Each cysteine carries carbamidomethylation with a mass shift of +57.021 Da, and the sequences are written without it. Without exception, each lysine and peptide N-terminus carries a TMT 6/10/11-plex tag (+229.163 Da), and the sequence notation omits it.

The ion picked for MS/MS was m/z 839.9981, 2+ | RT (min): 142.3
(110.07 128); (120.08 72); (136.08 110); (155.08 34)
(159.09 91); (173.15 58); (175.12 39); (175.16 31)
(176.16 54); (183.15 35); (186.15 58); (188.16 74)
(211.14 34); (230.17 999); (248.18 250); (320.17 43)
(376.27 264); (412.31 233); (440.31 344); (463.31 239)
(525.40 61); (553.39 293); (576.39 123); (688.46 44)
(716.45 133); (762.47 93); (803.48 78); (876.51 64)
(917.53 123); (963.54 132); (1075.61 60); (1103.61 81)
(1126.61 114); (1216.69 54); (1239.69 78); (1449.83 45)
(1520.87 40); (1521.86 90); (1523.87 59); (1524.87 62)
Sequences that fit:
#1 PILYSNWLSK [99%]
Error: -2.6 ppm; Explained intensity: 76%; Cleavages seen: 8 of 9; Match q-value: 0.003; Source protein: Cytoplasmic dynein 1 heavy chain 1 (Dync1h1, Q9JHU4); Organism: Mus musculus; Precursor neutral mass: 1677.982 Da
Explained peaks:
230.17,whole tag
440.31,b2+
553.39,b3+
376.27,y1+
463.31,y2+
412.31,a2+
716.45,b4+
963.54,y6+
917.53,b6+
576.39,y3+
1126.61,y7+
136.08,imm(Y)
762.47,y4+
159.09,imm(W)
1103.61,b7+
803.48,b5+
1239.69,y8+
876.51,y5+
525.40,a3+
1075.61,a7+
1216.69,b8+
688.46,a4+

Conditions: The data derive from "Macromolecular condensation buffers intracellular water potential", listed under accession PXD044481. The biological source of the sample is Mus musculus. Conditions of this sample: material: primary lung fibroblasts; tmt channels: control, hypoosmotic, hyperosmotic, low temperature, high temperature (duplicates) mixed in one run. Digested with trypsin. Precursors were fragmented using HCD; instrument: Q Exactive.